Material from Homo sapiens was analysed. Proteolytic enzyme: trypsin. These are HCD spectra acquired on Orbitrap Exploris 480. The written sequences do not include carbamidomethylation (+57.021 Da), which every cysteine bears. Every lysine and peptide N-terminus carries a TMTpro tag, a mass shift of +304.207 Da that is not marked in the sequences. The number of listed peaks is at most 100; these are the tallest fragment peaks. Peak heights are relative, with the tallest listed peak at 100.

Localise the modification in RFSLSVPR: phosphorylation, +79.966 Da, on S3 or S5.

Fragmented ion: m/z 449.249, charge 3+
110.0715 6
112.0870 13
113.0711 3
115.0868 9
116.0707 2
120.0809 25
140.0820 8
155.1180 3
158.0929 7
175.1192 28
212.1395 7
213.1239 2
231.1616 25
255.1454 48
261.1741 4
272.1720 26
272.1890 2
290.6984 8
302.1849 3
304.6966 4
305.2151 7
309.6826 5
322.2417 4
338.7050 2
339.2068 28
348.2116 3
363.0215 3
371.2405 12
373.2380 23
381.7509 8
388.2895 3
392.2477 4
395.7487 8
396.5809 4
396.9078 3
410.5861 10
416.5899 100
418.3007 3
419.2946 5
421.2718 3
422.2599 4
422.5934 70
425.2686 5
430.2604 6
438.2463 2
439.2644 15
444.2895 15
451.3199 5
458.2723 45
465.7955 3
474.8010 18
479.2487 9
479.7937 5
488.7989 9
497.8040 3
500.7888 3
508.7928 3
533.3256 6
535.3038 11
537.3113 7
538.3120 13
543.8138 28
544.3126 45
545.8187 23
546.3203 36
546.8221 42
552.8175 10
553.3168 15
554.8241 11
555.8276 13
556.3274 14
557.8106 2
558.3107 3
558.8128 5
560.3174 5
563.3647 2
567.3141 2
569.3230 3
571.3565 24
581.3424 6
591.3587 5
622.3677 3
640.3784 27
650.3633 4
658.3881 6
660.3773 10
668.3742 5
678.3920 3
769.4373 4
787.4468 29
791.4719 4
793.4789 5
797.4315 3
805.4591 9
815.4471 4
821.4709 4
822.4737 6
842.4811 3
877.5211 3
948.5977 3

It is on S3, making the peptide RFS[Phospho]LSVPR. y4 at 458.2723 and y5 at 571.3565: consistent with S3, not with S5.

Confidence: very strong, 99%
Marked peaks:
R-NH3 immonium: 112.0870
F immonium: 120.0809
y1-NH3: 158.0929
y1: 175.1192
b1(2+): 231.1616
y2-NH3: 255.1454
y2: 272.1720
b2(2+): 304.6966
cleaved tag: 305.2151
b3-H3PO4(2+): 339.2068
y3: 371.2405
b4-H3PO4(2+): 395.7487
precursor-H3PO4(3+): 416.5899
b5-H3PO4(2+): 439.2644
y4: 458.2723
b5-H2O(2+): 479.2487
b6-H3PO4(2+): 488.7989
y5: 571.3565
b2-NH3: 591.3587
y6-H3PO4: 640.3784
y7-H3PO4: 787.4468
b5-H3PO4: 877.5211